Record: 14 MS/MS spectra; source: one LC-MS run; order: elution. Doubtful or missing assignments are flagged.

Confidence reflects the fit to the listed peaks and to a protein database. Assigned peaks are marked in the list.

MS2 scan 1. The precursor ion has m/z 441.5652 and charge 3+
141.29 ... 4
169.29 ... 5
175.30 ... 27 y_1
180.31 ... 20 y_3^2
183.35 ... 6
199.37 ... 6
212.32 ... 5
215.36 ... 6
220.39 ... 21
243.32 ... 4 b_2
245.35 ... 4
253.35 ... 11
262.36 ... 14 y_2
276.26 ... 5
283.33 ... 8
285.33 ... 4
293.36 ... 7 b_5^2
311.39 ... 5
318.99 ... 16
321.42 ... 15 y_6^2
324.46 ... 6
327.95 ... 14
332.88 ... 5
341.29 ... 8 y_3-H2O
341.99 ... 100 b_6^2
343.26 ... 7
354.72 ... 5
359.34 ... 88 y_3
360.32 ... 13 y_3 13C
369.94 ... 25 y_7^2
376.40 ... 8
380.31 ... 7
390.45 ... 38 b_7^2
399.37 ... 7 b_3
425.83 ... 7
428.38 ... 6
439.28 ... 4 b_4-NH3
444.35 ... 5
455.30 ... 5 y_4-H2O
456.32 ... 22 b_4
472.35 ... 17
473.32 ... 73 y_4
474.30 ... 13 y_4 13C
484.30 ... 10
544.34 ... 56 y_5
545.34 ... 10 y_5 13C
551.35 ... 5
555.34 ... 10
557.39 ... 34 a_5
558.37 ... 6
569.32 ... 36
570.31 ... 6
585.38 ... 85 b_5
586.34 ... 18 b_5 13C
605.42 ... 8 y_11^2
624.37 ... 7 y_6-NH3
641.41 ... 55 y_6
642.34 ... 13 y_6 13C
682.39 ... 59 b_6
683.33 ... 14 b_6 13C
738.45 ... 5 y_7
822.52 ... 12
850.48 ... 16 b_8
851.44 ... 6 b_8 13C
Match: IERGEPPANPSR
Certainty: 0.99
Not ruled out: -
Error: -0.1 ppm

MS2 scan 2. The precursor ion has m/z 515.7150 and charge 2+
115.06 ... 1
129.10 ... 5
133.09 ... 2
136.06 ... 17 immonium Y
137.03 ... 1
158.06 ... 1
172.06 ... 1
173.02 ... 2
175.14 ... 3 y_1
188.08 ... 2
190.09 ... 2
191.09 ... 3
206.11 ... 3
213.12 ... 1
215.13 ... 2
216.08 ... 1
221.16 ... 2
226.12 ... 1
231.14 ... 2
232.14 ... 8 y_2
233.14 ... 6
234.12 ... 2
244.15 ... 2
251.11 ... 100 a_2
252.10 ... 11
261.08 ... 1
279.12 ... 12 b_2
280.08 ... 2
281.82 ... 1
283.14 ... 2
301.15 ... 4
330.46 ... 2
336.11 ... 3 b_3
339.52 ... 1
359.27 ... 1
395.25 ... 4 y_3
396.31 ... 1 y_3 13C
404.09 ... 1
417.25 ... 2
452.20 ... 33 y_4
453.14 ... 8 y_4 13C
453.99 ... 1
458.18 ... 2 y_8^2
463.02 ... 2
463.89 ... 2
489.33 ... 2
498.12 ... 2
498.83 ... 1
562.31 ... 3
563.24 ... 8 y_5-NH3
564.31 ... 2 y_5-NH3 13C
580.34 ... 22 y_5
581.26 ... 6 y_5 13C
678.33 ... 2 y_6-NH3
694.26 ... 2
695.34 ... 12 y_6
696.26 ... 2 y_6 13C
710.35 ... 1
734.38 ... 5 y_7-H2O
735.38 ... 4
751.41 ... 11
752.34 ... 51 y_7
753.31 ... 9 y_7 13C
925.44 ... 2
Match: DYGN[Deamidated]QGYGR
Certainty: 0.80
Not ruled out: DYGNQ[Deamidated]GYGR (0.10)
Too few site-determining ions to place the modification firmly.

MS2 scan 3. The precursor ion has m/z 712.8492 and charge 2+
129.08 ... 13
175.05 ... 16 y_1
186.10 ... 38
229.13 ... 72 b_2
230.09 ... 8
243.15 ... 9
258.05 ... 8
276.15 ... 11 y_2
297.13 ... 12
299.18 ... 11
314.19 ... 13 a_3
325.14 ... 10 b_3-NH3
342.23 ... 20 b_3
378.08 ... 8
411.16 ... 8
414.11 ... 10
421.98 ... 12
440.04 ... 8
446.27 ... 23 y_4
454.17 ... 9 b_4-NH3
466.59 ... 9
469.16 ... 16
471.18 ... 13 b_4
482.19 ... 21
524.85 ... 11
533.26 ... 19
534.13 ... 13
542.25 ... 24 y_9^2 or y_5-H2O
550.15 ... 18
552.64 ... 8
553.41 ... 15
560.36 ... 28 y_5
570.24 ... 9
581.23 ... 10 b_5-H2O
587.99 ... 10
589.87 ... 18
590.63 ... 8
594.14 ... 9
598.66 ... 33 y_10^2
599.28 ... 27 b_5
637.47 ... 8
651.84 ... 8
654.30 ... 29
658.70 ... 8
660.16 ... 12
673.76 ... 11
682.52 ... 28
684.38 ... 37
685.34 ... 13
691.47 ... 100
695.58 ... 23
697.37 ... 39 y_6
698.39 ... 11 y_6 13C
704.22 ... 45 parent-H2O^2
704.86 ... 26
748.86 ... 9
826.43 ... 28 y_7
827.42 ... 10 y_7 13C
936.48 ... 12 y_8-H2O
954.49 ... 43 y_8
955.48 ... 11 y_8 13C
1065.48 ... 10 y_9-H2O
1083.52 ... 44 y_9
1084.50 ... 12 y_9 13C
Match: [Carbamyl]-GQIEQEHNGLTR
Certainty: 0.80
Not ruled out: -

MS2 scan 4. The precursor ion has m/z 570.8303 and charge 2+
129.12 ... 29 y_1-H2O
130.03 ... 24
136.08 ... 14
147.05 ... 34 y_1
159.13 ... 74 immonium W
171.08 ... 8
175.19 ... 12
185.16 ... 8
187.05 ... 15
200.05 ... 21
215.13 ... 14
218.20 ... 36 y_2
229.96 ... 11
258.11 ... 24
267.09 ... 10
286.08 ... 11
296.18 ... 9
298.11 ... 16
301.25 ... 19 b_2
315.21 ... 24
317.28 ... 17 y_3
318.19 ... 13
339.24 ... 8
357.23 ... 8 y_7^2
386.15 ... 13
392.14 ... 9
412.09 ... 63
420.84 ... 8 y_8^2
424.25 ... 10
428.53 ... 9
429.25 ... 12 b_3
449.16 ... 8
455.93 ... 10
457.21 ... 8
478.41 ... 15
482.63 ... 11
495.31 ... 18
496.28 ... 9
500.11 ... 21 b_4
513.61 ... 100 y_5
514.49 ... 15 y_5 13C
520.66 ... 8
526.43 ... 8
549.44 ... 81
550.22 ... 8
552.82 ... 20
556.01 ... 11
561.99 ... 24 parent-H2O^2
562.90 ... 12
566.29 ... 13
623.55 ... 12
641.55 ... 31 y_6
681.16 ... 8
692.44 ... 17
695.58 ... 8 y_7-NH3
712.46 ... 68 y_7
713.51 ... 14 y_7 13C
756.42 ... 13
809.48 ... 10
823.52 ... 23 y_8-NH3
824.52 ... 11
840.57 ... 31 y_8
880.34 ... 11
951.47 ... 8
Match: [Carbamyl]-AWQAKPVVAK
Certainty: 0.85
Not ruled out: -
Error: +0.8 ppm; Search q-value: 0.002

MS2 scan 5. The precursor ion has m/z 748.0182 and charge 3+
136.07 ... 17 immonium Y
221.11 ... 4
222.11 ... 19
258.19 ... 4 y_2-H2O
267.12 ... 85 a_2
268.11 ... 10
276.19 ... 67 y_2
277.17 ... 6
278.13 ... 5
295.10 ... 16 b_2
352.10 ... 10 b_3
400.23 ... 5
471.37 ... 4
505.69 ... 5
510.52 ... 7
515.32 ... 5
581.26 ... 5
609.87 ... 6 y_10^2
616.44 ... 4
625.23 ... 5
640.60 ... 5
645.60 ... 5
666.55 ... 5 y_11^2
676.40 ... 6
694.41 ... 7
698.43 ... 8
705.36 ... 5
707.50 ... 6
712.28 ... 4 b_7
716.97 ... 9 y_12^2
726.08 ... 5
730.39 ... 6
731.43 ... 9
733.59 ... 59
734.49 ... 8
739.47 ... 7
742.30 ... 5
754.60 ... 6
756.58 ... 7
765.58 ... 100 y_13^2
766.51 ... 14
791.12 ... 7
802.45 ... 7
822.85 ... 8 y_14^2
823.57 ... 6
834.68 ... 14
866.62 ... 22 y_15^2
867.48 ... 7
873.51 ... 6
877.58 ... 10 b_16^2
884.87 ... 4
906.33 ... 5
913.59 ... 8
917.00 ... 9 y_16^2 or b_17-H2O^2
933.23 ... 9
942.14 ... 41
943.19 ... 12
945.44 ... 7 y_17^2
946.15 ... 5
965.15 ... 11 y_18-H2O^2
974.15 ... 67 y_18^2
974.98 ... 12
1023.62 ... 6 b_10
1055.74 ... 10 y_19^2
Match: MYGGTSDPTLQVM[Oxidation]AERPDTR via the M+1 peak
Certainty: 0.99
Not ruled out: -
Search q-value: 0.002

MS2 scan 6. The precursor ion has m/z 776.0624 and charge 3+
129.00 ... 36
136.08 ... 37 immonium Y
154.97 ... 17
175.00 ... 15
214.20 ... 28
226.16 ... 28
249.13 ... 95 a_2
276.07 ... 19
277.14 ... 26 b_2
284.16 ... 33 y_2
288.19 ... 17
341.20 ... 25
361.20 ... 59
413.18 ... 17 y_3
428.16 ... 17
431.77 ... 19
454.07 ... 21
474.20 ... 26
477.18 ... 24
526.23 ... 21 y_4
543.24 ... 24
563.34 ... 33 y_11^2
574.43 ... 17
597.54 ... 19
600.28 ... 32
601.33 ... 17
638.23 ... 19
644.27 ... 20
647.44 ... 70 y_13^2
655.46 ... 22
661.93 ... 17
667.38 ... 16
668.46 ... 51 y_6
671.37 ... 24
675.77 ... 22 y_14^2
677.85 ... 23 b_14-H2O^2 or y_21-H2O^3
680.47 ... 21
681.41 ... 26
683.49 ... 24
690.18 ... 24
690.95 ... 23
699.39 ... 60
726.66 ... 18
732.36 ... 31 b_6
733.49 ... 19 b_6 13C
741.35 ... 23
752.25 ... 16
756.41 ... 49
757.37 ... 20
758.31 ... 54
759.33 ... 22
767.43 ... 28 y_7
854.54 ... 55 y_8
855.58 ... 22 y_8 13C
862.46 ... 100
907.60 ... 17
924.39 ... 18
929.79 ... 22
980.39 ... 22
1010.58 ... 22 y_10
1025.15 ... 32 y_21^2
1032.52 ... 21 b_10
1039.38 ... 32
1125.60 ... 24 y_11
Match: YLPKDDGSVGPAN[Deamidated]GVSVAAIEHK via the M+1 peak
Certainty: 0.90
Not ruled out: -

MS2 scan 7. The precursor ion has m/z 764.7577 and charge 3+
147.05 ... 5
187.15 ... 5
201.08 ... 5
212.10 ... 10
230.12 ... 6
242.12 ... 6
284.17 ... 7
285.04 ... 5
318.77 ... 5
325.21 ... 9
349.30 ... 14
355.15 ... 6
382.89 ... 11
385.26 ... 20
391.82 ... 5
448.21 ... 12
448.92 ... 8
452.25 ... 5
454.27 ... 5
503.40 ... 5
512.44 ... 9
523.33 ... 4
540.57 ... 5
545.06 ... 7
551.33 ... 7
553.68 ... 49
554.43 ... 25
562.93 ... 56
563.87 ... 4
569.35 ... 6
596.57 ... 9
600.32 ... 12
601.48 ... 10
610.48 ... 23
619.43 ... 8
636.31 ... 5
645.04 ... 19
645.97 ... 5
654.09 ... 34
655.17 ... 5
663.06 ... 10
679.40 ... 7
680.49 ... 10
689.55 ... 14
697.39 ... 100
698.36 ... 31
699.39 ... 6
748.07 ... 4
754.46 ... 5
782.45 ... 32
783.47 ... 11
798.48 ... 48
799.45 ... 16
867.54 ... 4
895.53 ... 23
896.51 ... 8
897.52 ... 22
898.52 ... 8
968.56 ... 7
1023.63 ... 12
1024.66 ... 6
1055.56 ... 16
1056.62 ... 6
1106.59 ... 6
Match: unassigned

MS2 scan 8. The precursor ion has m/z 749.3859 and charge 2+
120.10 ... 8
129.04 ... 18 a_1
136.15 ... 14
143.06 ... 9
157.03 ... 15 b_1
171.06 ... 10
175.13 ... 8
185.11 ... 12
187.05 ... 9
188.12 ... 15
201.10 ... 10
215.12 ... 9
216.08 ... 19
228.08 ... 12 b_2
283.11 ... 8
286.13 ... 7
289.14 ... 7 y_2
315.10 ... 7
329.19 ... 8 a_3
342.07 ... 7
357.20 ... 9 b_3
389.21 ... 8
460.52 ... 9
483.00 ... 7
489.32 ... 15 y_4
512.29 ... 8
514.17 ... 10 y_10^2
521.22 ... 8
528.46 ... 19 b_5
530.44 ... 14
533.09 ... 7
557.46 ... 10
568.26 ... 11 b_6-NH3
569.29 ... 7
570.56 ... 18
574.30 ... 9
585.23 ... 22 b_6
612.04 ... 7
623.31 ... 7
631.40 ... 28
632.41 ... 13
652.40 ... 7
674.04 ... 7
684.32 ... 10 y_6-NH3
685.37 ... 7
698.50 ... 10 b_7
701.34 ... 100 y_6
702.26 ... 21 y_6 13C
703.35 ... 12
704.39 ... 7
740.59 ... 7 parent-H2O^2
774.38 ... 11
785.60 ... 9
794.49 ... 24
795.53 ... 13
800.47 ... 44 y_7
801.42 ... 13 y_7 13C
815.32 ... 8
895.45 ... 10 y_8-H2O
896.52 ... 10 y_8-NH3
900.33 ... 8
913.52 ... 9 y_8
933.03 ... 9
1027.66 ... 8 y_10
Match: [Carbamyl]-LAENGGIVPDSLRN
Certainty: 0.90
Not ruled out: -
Error: -0.7 ppm; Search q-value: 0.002

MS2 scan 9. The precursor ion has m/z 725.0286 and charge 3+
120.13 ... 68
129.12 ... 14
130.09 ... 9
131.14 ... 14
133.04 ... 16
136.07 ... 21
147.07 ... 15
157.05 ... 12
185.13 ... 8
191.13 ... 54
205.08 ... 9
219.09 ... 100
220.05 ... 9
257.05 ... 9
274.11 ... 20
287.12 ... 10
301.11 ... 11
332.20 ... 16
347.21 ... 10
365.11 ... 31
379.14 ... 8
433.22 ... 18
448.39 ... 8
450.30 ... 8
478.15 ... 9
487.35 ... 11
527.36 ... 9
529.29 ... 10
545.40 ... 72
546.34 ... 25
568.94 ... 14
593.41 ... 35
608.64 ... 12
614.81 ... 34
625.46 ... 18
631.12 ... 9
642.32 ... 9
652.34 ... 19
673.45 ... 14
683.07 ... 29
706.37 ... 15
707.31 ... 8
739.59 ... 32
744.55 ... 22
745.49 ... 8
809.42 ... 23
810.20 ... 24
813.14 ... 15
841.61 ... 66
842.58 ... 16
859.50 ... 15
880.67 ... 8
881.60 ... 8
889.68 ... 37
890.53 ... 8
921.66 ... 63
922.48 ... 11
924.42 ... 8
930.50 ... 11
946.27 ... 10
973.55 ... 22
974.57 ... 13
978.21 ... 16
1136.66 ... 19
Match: not identified

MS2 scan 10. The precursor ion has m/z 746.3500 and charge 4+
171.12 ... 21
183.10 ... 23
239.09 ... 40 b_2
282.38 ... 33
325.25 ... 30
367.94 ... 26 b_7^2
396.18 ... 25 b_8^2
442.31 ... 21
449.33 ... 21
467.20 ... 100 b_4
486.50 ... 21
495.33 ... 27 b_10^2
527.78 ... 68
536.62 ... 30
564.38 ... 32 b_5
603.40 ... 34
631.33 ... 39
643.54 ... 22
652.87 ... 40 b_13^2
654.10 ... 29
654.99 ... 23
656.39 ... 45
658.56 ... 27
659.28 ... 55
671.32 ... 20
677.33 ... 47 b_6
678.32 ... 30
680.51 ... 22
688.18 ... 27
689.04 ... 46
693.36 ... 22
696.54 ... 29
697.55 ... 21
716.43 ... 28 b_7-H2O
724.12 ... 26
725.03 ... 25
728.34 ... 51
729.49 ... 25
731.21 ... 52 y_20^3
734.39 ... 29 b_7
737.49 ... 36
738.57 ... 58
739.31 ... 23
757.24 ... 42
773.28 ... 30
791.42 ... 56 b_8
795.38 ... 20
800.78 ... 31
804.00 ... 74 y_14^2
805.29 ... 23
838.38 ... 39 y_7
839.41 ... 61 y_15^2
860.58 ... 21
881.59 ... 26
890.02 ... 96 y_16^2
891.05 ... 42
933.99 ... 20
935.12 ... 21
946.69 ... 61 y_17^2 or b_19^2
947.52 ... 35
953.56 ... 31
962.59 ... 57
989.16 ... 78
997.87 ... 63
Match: HTVEPIGGPTTLTAMVGDNHDYRGEWGA via the M+1 peak
Certainty: 0.55
Not ruled out: HTVEPIGGPTTLTAMVGDN[Deamidated]HDYRGEWGA (0.30)
The extra dalton could be deamidation or an isotope peak.

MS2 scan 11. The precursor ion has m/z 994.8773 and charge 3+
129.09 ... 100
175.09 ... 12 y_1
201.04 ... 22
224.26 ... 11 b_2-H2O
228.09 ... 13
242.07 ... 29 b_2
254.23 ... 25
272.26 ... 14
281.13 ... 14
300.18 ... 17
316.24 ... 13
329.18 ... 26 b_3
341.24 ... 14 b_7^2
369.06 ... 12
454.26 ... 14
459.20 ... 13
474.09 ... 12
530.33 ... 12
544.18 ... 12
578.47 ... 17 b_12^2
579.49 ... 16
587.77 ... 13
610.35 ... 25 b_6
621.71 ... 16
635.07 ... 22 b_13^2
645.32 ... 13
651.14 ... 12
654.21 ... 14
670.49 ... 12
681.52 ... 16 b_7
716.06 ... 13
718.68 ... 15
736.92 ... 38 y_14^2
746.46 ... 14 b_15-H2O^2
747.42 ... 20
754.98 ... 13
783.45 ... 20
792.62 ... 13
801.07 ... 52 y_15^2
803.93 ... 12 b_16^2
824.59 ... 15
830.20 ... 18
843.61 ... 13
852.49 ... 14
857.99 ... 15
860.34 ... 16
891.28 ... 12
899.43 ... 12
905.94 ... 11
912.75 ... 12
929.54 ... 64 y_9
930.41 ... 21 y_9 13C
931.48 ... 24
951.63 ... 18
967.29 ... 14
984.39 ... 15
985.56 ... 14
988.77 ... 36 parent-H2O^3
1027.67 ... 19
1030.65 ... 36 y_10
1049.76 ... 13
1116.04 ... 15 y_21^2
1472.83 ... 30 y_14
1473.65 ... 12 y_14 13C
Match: KISPAIAAGC[Carbamidomethyl]SVILKPSEETPASAIAIMR via the M+1 peak
Certainty: 0.99
Not ruled out: -
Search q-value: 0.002

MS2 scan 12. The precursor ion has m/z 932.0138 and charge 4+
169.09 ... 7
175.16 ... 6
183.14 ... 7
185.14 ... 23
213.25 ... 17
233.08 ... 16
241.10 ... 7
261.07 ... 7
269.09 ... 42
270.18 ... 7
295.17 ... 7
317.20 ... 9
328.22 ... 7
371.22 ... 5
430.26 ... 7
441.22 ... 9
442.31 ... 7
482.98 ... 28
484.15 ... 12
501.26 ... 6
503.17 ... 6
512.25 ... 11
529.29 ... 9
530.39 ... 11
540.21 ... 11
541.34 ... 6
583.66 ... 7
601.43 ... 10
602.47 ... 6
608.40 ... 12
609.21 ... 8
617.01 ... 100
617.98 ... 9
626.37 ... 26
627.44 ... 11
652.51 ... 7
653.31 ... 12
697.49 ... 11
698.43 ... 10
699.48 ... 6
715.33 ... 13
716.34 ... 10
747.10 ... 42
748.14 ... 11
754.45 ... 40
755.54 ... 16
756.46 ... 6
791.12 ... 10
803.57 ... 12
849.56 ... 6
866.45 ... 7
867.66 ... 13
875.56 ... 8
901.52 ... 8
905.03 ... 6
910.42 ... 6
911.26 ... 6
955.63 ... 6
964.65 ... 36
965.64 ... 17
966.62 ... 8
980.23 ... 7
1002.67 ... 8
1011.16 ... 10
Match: no peptide assigned

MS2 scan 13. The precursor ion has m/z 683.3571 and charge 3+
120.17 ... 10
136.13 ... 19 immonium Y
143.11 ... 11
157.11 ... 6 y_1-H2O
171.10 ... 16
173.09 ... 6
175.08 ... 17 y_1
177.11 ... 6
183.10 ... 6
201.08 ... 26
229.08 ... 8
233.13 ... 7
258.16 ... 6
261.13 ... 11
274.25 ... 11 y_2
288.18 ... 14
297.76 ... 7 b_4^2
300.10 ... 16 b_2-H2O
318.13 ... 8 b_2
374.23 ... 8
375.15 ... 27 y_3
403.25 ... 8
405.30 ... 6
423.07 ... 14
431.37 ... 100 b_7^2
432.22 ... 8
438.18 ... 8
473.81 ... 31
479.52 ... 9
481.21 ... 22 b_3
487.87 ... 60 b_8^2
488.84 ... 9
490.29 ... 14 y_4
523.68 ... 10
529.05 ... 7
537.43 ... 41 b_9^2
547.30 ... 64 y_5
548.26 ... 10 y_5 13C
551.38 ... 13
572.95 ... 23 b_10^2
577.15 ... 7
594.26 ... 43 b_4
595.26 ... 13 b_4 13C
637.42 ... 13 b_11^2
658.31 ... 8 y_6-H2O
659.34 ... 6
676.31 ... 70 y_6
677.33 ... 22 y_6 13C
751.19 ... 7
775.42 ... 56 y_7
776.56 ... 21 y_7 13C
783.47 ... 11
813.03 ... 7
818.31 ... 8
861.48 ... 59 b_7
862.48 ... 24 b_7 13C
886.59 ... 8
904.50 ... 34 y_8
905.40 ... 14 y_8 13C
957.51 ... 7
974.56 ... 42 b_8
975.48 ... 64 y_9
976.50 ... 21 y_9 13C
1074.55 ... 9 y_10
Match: [Carbamyl]-HHYLPLGLVAEVEGDTVR
Certainty: 0.80
Not ruled out: -

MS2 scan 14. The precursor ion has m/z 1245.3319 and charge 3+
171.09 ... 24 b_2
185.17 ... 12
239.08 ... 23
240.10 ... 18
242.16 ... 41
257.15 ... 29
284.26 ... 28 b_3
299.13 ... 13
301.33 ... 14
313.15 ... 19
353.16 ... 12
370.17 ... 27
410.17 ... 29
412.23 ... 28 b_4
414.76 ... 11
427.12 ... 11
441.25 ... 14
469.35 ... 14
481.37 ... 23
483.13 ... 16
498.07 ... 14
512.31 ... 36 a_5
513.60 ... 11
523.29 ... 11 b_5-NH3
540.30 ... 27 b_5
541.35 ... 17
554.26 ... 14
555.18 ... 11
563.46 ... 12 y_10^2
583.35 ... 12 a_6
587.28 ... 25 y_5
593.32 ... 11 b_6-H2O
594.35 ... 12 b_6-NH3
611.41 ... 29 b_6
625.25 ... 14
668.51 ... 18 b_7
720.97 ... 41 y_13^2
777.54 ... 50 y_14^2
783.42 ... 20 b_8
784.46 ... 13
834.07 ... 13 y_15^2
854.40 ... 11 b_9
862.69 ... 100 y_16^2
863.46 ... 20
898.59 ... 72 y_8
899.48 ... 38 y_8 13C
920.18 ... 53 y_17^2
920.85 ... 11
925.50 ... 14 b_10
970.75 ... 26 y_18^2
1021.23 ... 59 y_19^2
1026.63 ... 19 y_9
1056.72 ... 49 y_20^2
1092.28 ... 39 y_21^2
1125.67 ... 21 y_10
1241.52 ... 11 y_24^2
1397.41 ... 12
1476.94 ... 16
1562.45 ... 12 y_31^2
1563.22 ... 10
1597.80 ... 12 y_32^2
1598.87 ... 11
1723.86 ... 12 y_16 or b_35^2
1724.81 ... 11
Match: VAIQQAGDAAQSIGQLAATTN[Deamidated]GILAEDVKPTIANLNR
Certainty: 0.95
Not ruled out: -
Error: +2.5 ppm; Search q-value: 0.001

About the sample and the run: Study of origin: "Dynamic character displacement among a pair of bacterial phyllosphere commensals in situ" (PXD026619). The study covers Rhizobium sp. Leaf68 and Sphingomonas sp. Leaf257. The digestion used trypsin. Instrument: Orbitrap Fusion; fragmentation: HCD. The fragment scans are low resolution (about ±0.5 m/z).